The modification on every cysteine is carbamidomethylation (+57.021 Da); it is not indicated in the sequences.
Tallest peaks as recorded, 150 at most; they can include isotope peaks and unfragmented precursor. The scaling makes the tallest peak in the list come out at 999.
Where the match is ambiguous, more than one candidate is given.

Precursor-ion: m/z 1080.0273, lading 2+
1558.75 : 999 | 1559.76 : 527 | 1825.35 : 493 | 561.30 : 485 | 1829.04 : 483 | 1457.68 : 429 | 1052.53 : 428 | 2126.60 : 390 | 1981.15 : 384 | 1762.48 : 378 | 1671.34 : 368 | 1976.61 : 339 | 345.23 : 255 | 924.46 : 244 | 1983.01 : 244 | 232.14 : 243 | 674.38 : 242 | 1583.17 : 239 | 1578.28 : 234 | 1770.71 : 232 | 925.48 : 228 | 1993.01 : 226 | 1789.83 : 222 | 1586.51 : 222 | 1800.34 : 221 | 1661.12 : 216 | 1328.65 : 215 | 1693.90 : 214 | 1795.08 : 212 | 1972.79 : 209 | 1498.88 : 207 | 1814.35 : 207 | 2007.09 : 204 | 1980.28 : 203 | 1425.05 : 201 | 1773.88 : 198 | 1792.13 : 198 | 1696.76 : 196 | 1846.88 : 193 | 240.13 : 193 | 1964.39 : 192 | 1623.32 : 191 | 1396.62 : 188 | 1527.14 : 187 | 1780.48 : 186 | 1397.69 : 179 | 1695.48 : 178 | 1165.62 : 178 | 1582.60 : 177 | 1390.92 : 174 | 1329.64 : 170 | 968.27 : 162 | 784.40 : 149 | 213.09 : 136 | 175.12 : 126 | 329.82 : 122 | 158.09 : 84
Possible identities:
- ASVETLTEM[Dioxidation]LQSYISEIGR (90%)
Mods: dioxidation on M9
Elemental formula: C91H151N23O35S
Calculated mass: 2158.0464 Da
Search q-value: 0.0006
Protein's organism: Homo sapiens
Observed mass: 2158.040 Da
Peak annotations: 175.12 [y1], 232.14 [y2], 345.23 [y3], 561.30 [y5], 674.38 [y6], 924.46 [y8], 1052.53 [y9], 1165.62 [y10], 1328.65 [y11], 1457.68 [y12], 1558.75 [y13], 158.09 [y1-NH3], 240.13 [b3-H2O], 1559.76 [y13 iso1]

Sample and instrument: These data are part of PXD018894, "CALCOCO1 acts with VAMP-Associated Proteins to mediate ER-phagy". In terms of species, the sample is from Homo sapiens. Sample details: strain: Flp-In T-REx HEK293; material: cell lysate; genotype: stable expression of EGFP-CALCOCO1; treatment: bait: EGFP-CALCOCO1; extract: GFP immunoprecipitate. Protein digestion was performed with trypsin. Fragment spectra were generated by HCD and measured on Q Exactive.